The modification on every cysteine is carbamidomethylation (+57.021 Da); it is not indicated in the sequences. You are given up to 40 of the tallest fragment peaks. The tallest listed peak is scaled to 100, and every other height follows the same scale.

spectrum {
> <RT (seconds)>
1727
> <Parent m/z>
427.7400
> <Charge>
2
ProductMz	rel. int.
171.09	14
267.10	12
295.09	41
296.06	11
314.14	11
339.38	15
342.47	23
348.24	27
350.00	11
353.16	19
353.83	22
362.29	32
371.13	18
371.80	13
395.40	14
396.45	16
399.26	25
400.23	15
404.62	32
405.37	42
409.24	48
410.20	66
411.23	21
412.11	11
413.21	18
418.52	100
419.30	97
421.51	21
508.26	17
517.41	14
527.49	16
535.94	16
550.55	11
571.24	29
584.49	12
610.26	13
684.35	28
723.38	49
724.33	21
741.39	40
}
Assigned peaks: 571.24 (y5) | 684.35 (y6 +L) | 741.39 (y7 +G) | 171.09 (b2 +LG) | 508.26 (b5 +LSH) | 723.38 (b7 +SQ) | 353.16 (b4-H2O) | 362.29 (b7(2+) or y7-H2O(2+)) | 371.13 (b4 or y7(2+)) | 418.52 (prec-H2O(2+))
Call: LGLSHSQL - almost certain
Calculated monoisotopic mass: 853.4658 Da; Share of listed intensity explained: 33%; Bond coverage: 5 of 7; Observed mass: 853.465 Da; Order not fixed by the main ion series: S4-H5, S6-Q7

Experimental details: The sample: run type: standard; material: synthetic tryptic peptide pool. Spectra were recorded on Orbitrap Fusion ETD using CID fragmentation. Fragment masses are of low resolution, good to about 0.5 m/z. The sample consists of synthetic peptides.